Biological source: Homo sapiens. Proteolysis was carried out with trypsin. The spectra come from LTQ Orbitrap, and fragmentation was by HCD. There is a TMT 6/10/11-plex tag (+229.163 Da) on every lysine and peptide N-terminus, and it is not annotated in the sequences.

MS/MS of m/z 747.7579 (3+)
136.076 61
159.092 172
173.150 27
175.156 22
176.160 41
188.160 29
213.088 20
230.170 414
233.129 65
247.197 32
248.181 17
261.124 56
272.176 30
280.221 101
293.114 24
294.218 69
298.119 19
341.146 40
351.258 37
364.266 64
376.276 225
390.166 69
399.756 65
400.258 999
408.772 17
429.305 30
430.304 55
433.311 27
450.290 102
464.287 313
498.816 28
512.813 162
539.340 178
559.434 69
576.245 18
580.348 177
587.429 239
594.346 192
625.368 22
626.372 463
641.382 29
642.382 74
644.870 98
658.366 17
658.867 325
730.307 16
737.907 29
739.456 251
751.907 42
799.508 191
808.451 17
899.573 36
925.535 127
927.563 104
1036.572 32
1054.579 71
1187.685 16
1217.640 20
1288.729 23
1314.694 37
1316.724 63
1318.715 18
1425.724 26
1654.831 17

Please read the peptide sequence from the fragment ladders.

In neutral form, the 3+ precursor at m/z 747.7579 has a mass of 2240.252 Da.

The y ions, taken from the C-terminus, build up from water plus a proton (19.018):
y1 376.276: +357.258 = K(+229.16)
y2 539.340: +163.064 = Y
y3 626.372: +87.032 = S
y4 739.456: +113.084 = L/I
y5 925.535: +186.079 = W
y6 1054.579: +129.044 = E
y7 1217.640: +163.061 = Y
y8 1314.694: +97.054 = P
y? 1654.831: +340.137 = a stretch that the mass alone does not identify
Gap from the last y ion to MH+: 586.43 = K(+229.16) with the terminal +229.16

Beginning at a proton (1.007), read the b ions from the N-terminus:
b1 587.429: +586.422 = K(+229.16) with the terminal +229.16
b3 799.508: +212.079 = perhaps D + P (order unknown)
b4 927.563: +128.055 = Q
b6 1187.685: +260.122 = perhaps L/I + M(+15.99), or P + Y (order unknown)
b7 1316.724: +129.039 = E

Together the steps give K<212.079>QPYEWLSYK, with each open stretch written as its mass. I and L are not distinguished.

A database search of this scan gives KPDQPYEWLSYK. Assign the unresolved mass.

Gap 212.079 -> PD (212.080)
Its calculated mass is 2240.245 Da, and the precursor gives 2240.252.

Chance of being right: 0.99
Labelled peaks: 376.276 [y1 +K]; 539.340 [y2 +Y]; 626.372 [y3 +S]; 739.456 [y4 +L]; 925.535 [y5 +W]; 1054.579 [y6 +E]; 1217.640 [y7 +Y]; 1314.694 [y8 +P]; 1654.831 [y11 +PDQ]; 587.429 [b1 +K]; 294.218 [b1++]; 799.508 [b3 +PD]; 400.258 [b3++]; 927.563 [b4 +Q]; 464.287 [b4++]; 512.813 [b5++ +P]; 1187.685 [b6 +Y]; 594.346 [b6++]; 1316.724 [b7 +E]; 658.867 [b7++]; 751.907 [b8++ +W]; 808.451 [b9++ +L]; 1036.572 [y6-H2O]; 1425.724 [y9-NH3]; 559.434 [a1]; 899.573 [a4]; 1288.729 [a7]; 213.088 [int. PD]; 233.129 [int. PY-CO]; 261.124 [int. PY]; 293.114 [int. YE]; 341.146 [int. PDQ]; 390.166 [int. PYE]; 576.245 [int. PYEW]; 730.307 [int. PDQPYE]; 136.076 [immonium Y]; 159.092 [immonium W]; 230.170 [tag ion]